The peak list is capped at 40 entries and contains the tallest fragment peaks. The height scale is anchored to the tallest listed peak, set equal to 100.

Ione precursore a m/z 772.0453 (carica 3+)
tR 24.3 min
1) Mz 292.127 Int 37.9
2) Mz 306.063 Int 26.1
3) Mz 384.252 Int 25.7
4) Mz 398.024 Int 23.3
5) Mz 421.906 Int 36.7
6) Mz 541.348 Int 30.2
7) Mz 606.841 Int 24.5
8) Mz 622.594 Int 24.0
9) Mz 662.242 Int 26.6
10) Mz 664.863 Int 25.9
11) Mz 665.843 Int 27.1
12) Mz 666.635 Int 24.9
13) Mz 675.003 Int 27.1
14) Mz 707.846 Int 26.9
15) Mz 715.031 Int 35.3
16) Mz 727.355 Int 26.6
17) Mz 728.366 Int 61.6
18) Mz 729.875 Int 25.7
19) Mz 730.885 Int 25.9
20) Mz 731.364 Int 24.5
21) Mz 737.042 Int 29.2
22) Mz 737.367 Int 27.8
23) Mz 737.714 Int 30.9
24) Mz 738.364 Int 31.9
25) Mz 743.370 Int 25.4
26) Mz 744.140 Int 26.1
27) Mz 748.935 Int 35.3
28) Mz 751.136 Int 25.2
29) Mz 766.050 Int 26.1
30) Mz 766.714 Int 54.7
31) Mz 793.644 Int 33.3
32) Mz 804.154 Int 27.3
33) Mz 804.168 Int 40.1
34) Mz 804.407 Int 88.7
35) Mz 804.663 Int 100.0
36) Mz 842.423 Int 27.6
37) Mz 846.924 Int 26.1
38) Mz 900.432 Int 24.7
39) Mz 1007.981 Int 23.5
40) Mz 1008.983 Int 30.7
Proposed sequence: NGKKIPKVEMSDMSFSKDWS
ID confidence: fairly confident, 90%
Elemental formula: C101H160N26O32S2
Share of listed intensity explained: 13%
Bonds covered: 6 of 19
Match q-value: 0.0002
Source protein: Beta-2-microglobulin (B2m, P01887)
Precursor neutral mass: 2313.114 Da
Order not shown by the fragments: N1-K3, K4-I5, P6-S11, D12-M13, S14-F15, S16-D18, W19-S20
Annotation:
- y(2), 292.127
- b(5), 541.348
- b(15) 2+, 846.924
- b(13) 2+, 729.875
- b(11) 2+, 606.841
- y(17) 2+, 1007.981

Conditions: The sample analysed here came from Mus musculus. Conditions of this sample: material: kidney; extract: endogenous peptide extract. Protease digestion: not performed. The instrument was timsTOF HT.